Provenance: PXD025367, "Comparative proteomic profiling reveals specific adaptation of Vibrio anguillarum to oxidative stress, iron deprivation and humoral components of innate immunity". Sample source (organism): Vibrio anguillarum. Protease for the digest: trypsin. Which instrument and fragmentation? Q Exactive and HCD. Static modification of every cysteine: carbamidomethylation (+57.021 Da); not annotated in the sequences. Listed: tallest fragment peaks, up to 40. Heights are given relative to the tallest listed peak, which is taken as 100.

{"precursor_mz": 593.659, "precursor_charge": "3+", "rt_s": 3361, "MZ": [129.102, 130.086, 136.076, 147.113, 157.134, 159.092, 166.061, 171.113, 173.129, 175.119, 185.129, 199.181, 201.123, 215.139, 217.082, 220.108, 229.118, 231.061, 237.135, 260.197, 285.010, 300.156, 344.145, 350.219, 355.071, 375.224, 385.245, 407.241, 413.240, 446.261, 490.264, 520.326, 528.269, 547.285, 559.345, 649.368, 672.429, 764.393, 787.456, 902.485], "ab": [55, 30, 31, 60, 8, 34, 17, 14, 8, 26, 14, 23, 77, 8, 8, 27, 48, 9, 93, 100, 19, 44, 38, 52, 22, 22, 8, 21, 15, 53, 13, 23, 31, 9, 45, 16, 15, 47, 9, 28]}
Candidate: VHIGLEDIDDLIADLK (confidence 99%)
Share of listed intensity explained: 77%; Bond coverage: 14 of 15; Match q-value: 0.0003; From protein: cysteine-S-conjugate beta-lyase (EAY07_01350, A0AAW4AQJ6); Protein's organism: Vibrio anguillarum; Residues the ladder does not order: V1-H2
Assigned peaks: 129.102: y1-H2O, 130.086: y1-NH3, 147.113: y1, 157.134: int IA-CO, 171.113: int IG, 185.129: int IA, 201.123: int DI-CO, 229.118: int DI, 231.061: int DD, 237.135: b2, 260.197: y2, 300.156: int GLE, 344.145: int DID, 350.219: b3, 375.224: y3, 407.241: b4, 413.240: int IGLE, 446.261: y4, 520.326: b5, 559.345: y5, 649.368: b6, 672.429: y6, 764.393: b7, 787.456: y7, 902.485: y8